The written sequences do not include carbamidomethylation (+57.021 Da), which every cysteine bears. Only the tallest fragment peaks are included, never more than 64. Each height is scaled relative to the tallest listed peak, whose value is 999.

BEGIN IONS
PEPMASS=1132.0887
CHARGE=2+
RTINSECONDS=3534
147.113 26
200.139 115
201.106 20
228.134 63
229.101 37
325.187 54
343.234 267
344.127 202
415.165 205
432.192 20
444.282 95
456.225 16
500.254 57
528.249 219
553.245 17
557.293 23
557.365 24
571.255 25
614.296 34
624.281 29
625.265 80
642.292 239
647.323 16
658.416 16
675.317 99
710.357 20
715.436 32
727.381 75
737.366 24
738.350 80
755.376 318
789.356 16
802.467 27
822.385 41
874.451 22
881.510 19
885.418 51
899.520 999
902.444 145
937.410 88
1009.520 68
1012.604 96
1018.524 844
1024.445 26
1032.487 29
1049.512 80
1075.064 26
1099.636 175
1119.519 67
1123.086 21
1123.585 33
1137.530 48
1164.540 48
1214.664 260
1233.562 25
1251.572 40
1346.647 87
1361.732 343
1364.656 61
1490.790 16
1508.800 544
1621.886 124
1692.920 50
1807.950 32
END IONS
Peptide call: NLPMDAIFFDSIPSGTLTPVK 99%
PTMs: none
Molecular formula: C104H163N23O31S
Calculated mass: 2262.1606 Da
Neutral mass: 2262.163 Da
Order not shown by the fragments: P19-V20
Fragment ions: {"147.113": "y1", "200.139": "a2", "201.106": "internal PM-CO", "228.134": "b2", "229.101": "internal PM", "325.187": "b3", "343.234": "y3", "344.127": "internal PMD", "415.165": "internal PMDA", "444.282": "y4", "456.225": "b4", "528.249": "internal PMDAI", "553.245": "b5-H2O", "557.293": "internal PSGTLT", "557.365": "y5", "571.255": "b5", "614.296": "a6", "624.281": "b6-H2O", "625.265": "b6-NH3", "642.292": "b6", "658.416": "y6", "675.317": "internal PMDAIF", "715.436": "y7", "727.381": "a7", "737.366": "b7-H2O", "738.350": "b7-NH3", "755.376": "b7", "802.467": "y8", "874.451": "a8", "881.510": "y9-H2O", "885.418": "b8-NH3", "899.520": "y9", "902.444": "b8", "1009.520": "y19-H2O^2", "1012.604": "y10", "1018.524": "y19^2", "1032.487": "b9-NH3", "1049.512": "b9", "1075.064": "y20^2", "1099.636": "y11", "1123.086": "parent-H2O^2", "1123.585": "parent-NH3^2", "1164.540": "b10", "1214.664": "y12", "1233.562": "b11-H2O", "1251.572": "b11", "1346.647": "b12-H2O", "1361.732": "y13", "1364.656": "b12", "1490.790": "y14-H2O", "1508.800": "y14", "1621.886": "y15", "1692.920": "y16", "1807.950": "y17"}

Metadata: Sample details: run type: standard. The data were collected using HCD fragmentation. Origin: chemical peptide synthesis.